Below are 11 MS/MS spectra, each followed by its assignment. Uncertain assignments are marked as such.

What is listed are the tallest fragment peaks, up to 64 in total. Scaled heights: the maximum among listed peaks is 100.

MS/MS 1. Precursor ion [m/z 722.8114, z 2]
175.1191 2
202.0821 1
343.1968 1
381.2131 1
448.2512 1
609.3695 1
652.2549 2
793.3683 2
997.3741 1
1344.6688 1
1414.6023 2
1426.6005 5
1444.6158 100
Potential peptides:
1. SNLAEDSEEVSSR, carrying a sodium ion in place of a proton (+21.982 Da) at an undetermined site	low
Assigned peaks:
mz,ion
175.1191,y1
202.0821,b2
448.2512,y4
652.2549,b6
793.3683,y7
997.3741,b9
1444.6158,precursor

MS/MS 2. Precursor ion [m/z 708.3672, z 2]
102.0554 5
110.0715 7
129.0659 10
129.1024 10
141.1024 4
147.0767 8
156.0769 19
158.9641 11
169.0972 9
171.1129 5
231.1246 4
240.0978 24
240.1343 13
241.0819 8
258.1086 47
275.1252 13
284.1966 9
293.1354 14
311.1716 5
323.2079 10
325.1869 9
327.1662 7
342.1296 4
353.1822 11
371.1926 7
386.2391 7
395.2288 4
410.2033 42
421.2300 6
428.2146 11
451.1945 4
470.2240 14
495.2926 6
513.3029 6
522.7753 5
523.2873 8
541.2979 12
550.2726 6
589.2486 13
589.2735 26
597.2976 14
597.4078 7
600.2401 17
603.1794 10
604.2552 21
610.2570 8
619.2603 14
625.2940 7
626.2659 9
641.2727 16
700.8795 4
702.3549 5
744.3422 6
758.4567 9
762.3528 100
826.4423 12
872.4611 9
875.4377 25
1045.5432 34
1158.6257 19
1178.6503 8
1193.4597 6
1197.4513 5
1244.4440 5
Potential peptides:
1. EQIGLIPDEKHH	high
Intensity explained: 57%; Cleavages seen: 9 of 11; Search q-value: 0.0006; Protein match: Uncharacterized protein (NVIE_004540, A0A060HGB8); Taxon: Nitrososphaera viennensis; Termini: one end was not made by the enzyme
Assigned peaks:
mz,ion
102.0554,a1
110.0715,immonium H
156.0769,y1
171.1129,internal IG
240.0978,b2-H2O
241.0819,b2-NH3
258.1086,b2
275.1252,y2-H2O
284.1966,internal IGL
293.1354,y2
342.1296,internal PDE
353.1822,b3-H2O
371.1926,b3
410.2033,b4-H2O
421.2300,y3
428.2146,b4
470.2240,internal PDEK
513.3029,a5
523.2873,b5-H2O
541.2979,b5
550.2726,y4
744.3422,y6-H2O
762.3528,y6
875.4377,y7
1045.5432,y9
1158.6257,y10

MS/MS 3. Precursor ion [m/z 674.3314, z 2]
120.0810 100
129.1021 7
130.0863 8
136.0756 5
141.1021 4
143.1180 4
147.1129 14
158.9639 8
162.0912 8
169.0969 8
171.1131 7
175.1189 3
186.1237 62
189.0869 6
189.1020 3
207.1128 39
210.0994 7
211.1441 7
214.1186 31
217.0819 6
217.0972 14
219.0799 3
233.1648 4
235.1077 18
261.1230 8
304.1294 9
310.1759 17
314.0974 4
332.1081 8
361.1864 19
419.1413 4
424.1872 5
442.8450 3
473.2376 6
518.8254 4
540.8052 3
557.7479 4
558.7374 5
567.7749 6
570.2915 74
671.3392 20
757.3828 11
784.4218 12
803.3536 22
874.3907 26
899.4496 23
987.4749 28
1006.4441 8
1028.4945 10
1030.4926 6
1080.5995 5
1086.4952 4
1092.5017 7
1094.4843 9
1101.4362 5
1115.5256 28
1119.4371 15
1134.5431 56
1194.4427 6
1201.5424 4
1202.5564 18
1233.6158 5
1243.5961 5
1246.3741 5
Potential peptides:
1. NVFLAPYASTDK + a sodium ion in place of a proton (+21.982 Da) (site open)	fairly high
Protein match: histidine kinase (NVIE_001040, A0A060HFY7); Taxon: Nitrososphaera viennensis
Assigned peaks:
mz,ion
120.0810,immonium F
129.1021,y1-H2O
130.0863,y1-NH3
136.0756,immonium Y
141.1021,internal AP-CO
147.1129,y1
169.0969,internal AP
186.1237,a2
189.0869,internal ST
207.1128,internal YA-CO
214.1186,b2
235.1077,internal YA
261.1230,internal PY
361.1864,b3
567.7749,y10++
803.3536,y7
874.3907,y8
987.4749,y9
1134.5431,y10
1201.5424,b11
1233.6158,y11

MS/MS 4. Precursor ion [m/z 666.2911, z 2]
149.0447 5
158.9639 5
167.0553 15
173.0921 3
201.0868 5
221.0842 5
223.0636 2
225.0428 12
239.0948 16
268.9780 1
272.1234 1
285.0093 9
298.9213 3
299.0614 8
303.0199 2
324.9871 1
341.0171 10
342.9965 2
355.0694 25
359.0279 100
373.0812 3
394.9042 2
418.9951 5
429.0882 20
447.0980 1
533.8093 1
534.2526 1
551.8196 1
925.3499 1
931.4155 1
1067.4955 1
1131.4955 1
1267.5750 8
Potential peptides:
1. AEAESESAQIM[Oxidation]K, carrying a sodium ion in place of a proton (+21.982 Da) at an undetermined site	low
Assigned peaks:
mz,ion
173.0921,a2
201.0868,b2
272.1234,b3
925.3499,b9
931.4155,y8
1067.4955,y10-CH4SO
1131.4955,y10

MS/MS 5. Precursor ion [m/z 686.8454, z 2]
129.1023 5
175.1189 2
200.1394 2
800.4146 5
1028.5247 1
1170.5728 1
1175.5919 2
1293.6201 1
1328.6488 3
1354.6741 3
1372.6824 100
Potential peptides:
1. ITGELAAQYASAR and a sodium ion in place of a proton (+21.982 Da), position not fixed by the fragments	very low
Assigned peaks:
mz,ion
175.1189,y1
1372.6824,precursor

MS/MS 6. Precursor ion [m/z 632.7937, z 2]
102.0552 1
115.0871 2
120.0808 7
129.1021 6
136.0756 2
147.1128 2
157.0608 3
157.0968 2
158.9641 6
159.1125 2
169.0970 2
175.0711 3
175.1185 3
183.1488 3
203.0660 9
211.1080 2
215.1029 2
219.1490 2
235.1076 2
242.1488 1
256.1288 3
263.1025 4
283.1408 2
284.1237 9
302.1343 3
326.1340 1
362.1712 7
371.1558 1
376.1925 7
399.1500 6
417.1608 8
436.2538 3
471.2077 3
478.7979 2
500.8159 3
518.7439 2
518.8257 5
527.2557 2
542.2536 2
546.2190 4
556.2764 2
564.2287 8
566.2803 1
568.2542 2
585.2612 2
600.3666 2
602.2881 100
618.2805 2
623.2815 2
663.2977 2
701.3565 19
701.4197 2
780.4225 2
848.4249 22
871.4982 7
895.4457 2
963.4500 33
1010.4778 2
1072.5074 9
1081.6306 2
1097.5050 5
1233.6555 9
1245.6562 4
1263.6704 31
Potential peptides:
1. N[Deamidated]SVDFVPESGGR	high
Intensity explained: 64%; Cleavages seen: 7 of 11; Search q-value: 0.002; Protein match: histidine kinase (NVIE_001570, A0A060HME2); Taxon: Nitrososphaera viennensis
Assigned peaks:
mz,ion
102.0552,immonium E
120.0808,immonium F
175.0711,a2
175.1185,y1
203.0660,b2
215.1029,internal VD
235.1076,internal DF-CO
263.1025,internal DF
284.1237,b3-H2O
302.1343,b3
362.1712,internal VDF
371.1558,internal PESG
376.1925,y4
399.1500,b4-H2O
417.1608,b4
546.2190,b5-H2O
564.2287,b5
585.2612,y6-NH3
602.2881,y6
663.2977,b6
701.3565,y7
848.4249,y8
963.4500,y9

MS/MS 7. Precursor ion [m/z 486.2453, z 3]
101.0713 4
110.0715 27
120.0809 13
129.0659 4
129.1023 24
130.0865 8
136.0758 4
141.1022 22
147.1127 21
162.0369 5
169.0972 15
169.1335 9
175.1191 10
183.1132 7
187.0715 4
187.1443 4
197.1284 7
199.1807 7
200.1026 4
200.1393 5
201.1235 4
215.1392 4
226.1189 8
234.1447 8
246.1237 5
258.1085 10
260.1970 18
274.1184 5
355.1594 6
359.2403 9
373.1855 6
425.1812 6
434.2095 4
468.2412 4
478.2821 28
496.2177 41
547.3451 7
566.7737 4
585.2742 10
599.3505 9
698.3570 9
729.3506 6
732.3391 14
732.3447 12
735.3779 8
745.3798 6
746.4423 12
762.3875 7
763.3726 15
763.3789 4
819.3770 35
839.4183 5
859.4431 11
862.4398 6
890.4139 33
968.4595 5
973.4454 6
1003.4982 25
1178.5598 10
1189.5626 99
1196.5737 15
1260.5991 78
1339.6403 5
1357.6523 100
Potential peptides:
1. VPAGELASHVASM[Dioxidation]R	fairly high
Intensity explained: 62%; Cleavages seen: 12 of 13; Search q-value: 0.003; Protein match: histidine kinase (NVIE_001570, A0A060HME2); Taxon: Nitrososphaera viennensis
Assigned peaks:
mz,ion
101.0713,internal AG-CO
110.0715,immonium H
129.0659,internal AG
141.1022,internal PA-CO
169.0972,internal PA
169.1335,a2
175.1191,y1
187.0715,internal GE
197.1284,b2
226.1189,internal PAG
258.1085,internal AGE
355.1594,internal PAGE
425.1812,y3
468.2412,internal PAGEL
496.2177,y4
566.7737,y10++
732.3447,y6
819.3770,y7
862.4398,b9
890.4139,y8
1003.4982,y9
1189.5626,y11
1260.5991,y12
1339.6403,y13-H2O
1357.6523,y13

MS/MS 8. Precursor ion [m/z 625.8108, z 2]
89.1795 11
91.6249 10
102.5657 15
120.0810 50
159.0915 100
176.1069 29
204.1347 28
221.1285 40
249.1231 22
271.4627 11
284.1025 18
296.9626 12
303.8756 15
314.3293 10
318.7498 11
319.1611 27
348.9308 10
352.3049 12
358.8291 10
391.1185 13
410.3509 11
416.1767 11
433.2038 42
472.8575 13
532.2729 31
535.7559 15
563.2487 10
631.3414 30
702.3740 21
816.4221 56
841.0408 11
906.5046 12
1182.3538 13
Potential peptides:
1. FTWNAVVNN[Deamidated]GK	high
Intensity explained: 63%; Cleavages seen: 8 of 10; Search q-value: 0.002; Protein match: SpaA-like prealbumin fold domain-containing protein (NVIE_030270, A0A060HLB2); Taxon: Nitrososphaera viennensis
Assigned peaks:
mz,ion
120.0810,immonium F
159.0915,immonium W
204.1347,y2
221.1285,a2
249.1231,b2
319.1611,y3
416.1767,y4-NH3
433.2038,y4
532.2729,y5
631.3414,y6
702.3740,y7
816.4221,y8

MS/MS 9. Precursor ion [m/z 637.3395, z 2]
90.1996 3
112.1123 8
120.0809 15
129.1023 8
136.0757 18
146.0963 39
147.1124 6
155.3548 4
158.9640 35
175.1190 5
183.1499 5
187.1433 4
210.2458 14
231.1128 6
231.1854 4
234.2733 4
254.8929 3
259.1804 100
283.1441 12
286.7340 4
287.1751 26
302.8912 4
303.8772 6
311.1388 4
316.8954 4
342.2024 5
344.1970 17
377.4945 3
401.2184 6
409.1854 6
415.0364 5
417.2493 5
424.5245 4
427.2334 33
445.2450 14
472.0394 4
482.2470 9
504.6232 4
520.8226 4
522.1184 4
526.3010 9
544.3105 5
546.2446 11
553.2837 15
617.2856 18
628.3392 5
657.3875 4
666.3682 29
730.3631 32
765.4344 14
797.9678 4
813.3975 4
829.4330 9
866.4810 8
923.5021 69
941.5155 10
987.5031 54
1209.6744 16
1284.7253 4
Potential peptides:
1. [Delta:H(2)C(2)]-IFGTVLAHSM[Oxidation]R	fairly high
Intensity explained: 66%; Cleavages seen: 8 of 10; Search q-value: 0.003; Protein match: Archaeal A1A0-type ATP synthase, subunit C (atpC, A0A060HTY0); Taxon: Nitrososphaera viennensis
Assigned peaks:
mz,ion
112.1123,a1
120.0809,immonium F
175.1190,y1
259.1804,a2
287.1751,b2
344.1970,b3
409.1854,y3
417.2493,a4
427.2334,b4-H2O
445.2450,b4
482.2470,y4-CH4SO
526.3010,b5-H2O
544.3105,b5
546.2446,y4
553.2837,y5-CH4SO
617.2856,y5
628.3392,precursor-H2O++
666.3682,y6-CH4SO
730.3631,y6
765.4344,y7-CH4SO
829.4330,y7
866.4810,y8-CH4SO
923.5021,y9-CH4SO
987.5031,y9

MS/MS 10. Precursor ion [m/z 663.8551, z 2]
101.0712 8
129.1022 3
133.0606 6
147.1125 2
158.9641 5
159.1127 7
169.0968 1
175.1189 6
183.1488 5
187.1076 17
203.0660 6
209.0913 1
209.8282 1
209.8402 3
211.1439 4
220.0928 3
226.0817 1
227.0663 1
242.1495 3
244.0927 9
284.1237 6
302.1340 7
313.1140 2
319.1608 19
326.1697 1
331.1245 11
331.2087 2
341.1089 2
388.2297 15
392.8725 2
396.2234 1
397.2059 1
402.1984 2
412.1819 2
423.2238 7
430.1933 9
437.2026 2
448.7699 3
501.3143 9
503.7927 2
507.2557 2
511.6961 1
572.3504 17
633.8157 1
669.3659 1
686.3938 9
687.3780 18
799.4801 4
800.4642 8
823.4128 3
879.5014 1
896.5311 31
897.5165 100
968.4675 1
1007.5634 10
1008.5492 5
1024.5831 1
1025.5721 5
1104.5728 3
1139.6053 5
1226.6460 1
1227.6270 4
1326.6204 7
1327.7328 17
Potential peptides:
1. VSDQPIN[Deamidated]AIGGVR	fairly high
Intensity explained: 64%; Cleavages seen: 11 of 12; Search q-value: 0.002; Protein match: A-type ATP synthase subunit E (atpE, A0A060HIZ5); Taxon: Nitrososphaera viennensis
Assigned peaks:
mz,ion
101.0712,immonium Q
159.1127,a2
169.0968,b2-H2O
175.1189,y1
183.1488,internal PI-CO
187.1076,b2
203.0660,internal SD
211.1439,internal PI
242.1495,internal AIG
244.0927,internal DQ
284.1237,b3-H2O
302.1340,b3
313.1140,internal SDQ-H2O
326.1697,internal PIN[Deamidated]
331.1245,internal SDQ
331.2087,y3
388.2297,y4
397.2059,internal PIN[Deamidated]A
402.1984,a4
412.1819,b4-H2O
430.1933,b4
501.3143,y5
572.3504,y6
687.3780,y7
800.4642,y8
897.5165,y9
1008.5492,y10-NH3
1025.5721,y10
1227.6270,y12

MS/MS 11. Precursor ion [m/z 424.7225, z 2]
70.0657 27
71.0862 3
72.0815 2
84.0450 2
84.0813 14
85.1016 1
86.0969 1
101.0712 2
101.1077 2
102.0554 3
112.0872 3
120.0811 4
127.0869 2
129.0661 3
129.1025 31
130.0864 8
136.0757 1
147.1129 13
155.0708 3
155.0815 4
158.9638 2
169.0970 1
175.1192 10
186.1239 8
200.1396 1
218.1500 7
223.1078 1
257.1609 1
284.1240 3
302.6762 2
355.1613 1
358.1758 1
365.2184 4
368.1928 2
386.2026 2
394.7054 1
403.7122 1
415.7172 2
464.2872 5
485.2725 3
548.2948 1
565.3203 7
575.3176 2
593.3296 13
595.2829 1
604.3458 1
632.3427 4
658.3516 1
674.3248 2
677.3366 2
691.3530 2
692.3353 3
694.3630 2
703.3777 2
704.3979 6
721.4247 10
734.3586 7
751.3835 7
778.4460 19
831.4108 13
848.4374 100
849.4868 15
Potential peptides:
1. PGEAYRR	medium
Assigned peaks:
mz,ion
70.0657,immonium P
84.0450,immonium E-H2O
102.0554,immonium E
112.0872,immonium R-NH3
127.0869,a2
136.0757,immonium Y
155.0815,b2
175.1192,y1
284.1240,b3
355.1613,b4
415.7172,precursor-H2O++
548.2948,y4-NH3
565.3203,y4
674.3248,b6
677.3366,y5-NH3
694.3630,y5
734.3586,y6-NH3
751.3835,y6
848.4374,precursor

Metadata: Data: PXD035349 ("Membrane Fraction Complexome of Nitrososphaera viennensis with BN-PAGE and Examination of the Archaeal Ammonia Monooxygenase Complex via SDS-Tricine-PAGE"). Derived from Nitrososphaera viennensis EN76. Digestion protease: trypsin. Data were collected on Q Exactive HF. These are deconvoluted peaks, so an ion of higher charge, the precursor included, can appear at its 1+ m/z.